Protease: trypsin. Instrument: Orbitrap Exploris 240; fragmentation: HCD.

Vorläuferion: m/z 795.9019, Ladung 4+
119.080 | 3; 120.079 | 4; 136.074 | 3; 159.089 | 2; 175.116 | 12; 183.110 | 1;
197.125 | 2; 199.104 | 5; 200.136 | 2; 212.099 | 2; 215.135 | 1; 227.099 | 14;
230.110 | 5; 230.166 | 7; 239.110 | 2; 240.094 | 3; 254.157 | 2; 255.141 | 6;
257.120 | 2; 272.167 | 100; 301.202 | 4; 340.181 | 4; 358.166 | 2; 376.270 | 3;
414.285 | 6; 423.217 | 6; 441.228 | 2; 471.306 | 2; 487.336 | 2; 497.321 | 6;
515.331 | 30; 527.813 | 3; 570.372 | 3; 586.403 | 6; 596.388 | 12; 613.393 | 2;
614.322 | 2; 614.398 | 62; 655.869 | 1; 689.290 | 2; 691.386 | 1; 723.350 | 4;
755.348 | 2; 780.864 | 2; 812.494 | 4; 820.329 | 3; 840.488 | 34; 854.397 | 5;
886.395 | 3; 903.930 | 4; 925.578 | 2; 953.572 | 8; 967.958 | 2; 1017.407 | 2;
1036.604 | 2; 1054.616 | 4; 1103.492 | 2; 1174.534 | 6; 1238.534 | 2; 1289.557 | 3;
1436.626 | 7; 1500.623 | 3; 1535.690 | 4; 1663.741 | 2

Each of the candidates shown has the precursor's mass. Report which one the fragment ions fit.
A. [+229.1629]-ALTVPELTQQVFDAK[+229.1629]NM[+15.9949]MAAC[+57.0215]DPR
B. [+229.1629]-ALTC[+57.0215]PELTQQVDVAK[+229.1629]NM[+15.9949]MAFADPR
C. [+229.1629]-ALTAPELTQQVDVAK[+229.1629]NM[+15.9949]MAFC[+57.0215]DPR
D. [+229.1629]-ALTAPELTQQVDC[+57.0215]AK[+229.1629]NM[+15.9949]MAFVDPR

Answer A: [+229.1629]-ALTVPELTQQVFDAK[+229.1629]NM[+15.9949]MAAC[+57.0215]DPR.

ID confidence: 0.95
Close rivals: [+229.1629]-ALTVPELTQQVFDAK[+229.1629]NMM[+15.9949]AAC[+57.0215]DPR (prob. 0.05)
Marked peaks, taking the likeliest candidate: {"y2": 272.167, "b4": 614.398, "b6": 840.488, "b3": 515.331, "int(PE)": 227.099, "b4-H2O": 596.388, "y1": 175.116, "b7": 953.572, "whole tag": 230.166, "a4": 586.403, "b3-H2O": 497.321, "b2": 414.285, "y2-NH3": 255.141, "int(PE-CO)": 199.104, "int(TQ)": 230.110, "y13-CH4SO^2": 854.397, "int(PEL)": 340.181, "imm. F": 120.079, "y11-CH4SO^2": 723.350, "b1": 301.202, "a6": 812.494, "b8": 1054.616, "y13^2": 886.395, "y7": 820.329, "int(QQ)": 257.120, "b8-H2O": 1036.604, "a3": 487.336, "y11^2": 755.348, "int(TQ-H2O)": 212.099, "y6": 689.290, "y2-H2O": 254.157, "int(PELT)": 441.228, "a7": 925.578, "int(VP)": 197.125, "int(TQQ)": 358.166, "y9-CH4SO": 1017.407, "int(LT)": 215.135, "int(FDAK[+229.1629])": 691.386}